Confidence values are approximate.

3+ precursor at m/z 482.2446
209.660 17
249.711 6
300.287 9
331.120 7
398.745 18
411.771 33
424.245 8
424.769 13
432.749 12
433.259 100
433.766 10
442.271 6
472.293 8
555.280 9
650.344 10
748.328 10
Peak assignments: none
Best hit: no peptide assigned
Observed mass: 1443.712 Da

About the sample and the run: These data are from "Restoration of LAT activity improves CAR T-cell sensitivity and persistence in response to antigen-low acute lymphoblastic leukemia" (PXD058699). Sample origin: Homo sapiens. Proteins were cut into peptides with trypsin. The instrument in this experiment was Q Exactive HF-X. Processing: isotope clusters collapsed and converted to charge 1; other peaks left as measured.